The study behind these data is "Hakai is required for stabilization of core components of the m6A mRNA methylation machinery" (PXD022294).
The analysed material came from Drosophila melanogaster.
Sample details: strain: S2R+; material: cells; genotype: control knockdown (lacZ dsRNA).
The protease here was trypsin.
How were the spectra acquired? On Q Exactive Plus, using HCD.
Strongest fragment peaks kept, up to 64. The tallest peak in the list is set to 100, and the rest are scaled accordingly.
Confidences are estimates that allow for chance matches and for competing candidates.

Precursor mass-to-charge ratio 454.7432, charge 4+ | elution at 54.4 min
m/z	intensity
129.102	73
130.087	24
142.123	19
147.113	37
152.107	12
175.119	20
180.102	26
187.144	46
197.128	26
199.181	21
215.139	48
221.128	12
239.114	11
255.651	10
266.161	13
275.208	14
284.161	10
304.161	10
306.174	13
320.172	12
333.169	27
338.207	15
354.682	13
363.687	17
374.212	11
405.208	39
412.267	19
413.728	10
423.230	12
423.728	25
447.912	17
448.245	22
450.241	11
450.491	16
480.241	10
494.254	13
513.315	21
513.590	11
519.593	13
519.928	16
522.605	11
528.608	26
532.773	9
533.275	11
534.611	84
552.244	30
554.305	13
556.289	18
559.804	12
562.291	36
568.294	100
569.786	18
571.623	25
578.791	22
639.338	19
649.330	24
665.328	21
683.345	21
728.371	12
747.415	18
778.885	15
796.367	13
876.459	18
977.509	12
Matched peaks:
147.11  y1 +K
275.21  y2 +K
412.27  y3 +H
513.32  y4 +T
747.42  y6 +SF
374.21  y6^2
876.46  y7 +E
977.51  y8 +T
532.77  y9^2 +S
534.61  y13^3
568.29  y14^3 +T
215.14  b2 +LT
578.79  b10^2
129.10  y1-18
130.09  y1-17
197.13  b2-18
569.79  b10-18^2
187.14  a2
450.24  p-18^4
450.49  p-17^4
239.11  int. TH
266.16  int. HK
552.24  int. PHSTE
533.28  y9^2 M+1
Possible peptides:
#1 LTFRPHSTESFTHKK: 0.99
PTMs: none
Calculated mass: 1814.9428 Da
Mass error: +0.5 ppm
Explained intensity: 50%
Bonds covered: 11 of 14
Organism: Drosophila melanogaster
Precursor neutral mass: 1814.944 Da